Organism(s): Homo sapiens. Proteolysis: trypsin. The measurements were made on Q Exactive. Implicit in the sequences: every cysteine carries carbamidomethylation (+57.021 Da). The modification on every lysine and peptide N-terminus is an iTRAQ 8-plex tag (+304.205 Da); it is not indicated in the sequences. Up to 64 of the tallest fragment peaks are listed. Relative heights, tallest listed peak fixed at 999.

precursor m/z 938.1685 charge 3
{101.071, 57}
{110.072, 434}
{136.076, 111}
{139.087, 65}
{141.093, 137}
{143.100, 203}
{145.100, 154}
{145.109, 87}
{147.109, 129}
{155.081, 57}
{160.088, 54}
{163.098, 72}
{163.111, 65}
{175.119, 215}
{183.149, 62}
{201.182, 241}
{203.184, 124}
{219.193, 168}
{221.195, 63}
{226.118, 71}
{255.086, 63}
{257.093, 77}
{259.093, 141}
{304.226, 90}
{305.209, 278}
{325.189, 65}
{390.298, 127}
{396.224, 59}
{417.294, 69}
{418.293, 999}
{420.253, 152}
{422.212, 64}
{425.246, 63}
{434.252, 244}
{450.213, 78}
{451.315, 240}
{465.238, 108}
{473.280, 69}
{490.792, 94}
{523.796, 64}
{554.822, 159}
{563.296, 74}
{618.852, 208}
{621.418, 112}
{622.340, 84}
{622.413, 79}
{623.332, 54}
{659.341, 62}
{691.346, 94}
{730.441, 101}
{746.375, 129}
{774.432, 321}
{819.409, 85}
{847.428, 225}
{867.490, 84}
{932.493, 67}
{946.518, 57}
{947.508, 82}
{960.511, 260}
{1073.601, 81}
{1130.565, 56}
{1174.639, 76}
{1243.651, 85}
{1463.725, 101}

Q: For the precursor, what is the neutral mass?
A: Neutral mass = 3 × (m/z − 1.00728) = 2811.484 Da.

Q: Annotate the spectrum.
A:
175.119 → y1+
473.280 → y4+
659.341 → y6+
746.375 → y7+
847.428 → y8+
960.511 → y9+
1073.601 → y10+
1174.639 → y11+
1463.725 → y13+
418.293 → b1+
730.441 → b4+
867.490 → b5+
434.252 → b5++
490.792 → b6++
554.822 → b7++
618.852 → b8++
425.246 → b5-H2O++
390.298 → a1+
932.493 → prec-NH3+++
226.118 → internal PQ
691.346 → internal PQSHIQ
101.071 → immonium Q
110.072 → immonium H
305.209 → cleaved tag

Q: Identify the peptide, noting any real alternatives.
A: IPQSHIQQICETILTSGENLAR 0.99

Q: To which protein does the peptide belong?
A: Glutathione S-transferase LANCL1 (LANCL1, O43813), residues 174 to 195.

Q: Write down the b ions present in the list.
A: b1, b4, b5, b6, b7 and b8.

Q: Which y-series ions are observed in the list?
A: y1, y4, y6, y7, y8, y9, y10, y11 and y13.

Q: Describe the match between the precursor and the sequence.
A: A theoretical m/z of 938.1691 puts the error at -0.7 ppm.